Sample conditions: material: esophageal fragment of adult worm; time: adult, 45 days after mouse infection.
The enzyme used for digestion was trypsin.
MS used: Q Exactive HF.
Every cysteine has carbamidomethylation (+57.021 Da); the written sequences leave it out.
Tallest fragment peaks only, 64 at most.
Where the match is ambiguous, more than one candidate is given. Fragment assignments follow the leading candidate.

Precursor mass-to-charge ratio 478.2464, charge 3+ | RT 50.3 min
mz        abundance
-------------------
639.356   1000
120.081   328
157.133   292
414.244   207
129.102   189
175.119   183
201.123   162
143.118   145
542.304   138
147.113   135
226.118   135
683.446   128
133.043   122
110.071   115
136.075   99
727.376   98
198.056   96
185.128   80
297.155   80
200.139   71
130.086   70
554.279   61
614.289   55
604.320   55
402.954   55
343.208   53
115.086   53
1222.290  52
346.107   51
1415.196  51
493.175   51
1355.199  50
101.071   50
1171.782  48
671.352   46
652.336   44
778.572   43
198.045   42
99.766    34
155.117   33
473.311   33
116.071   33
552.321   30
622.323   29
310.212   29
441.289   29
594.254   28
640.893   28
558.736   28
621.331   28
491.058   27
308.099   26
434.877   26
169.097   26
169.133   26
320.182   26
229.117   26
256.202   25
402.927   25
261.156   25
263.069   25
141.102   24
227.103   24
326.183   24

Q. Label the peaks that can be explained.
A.
  101.071 imm(Q)
  120.081 imm(F)
  141.102 internal AP-CO
  157.133 a2
  169.097 internal AP
  175.119 y1
  185.128 b2
  201.123 internal TV
  226.118 internal PQ
  263.069 internal DM(ox)
  297.155 internal PQA
  320.182 y6^2
  326.183 y3-NH3
  343.208 y3
  414.244 y4
  542.304 y5
  594.254 b5
  639.356 y6

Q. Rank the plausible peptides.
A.
  ALFDM(ox)TVPQAPAR (0.99)

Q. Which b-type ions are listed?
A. b2 and b5.

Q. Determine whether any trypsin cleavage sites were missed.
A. Count: 0.

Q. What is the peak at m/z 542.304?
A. mz=542.304; ion=y5; description=the last 5 residues (QAPAR), charge 1+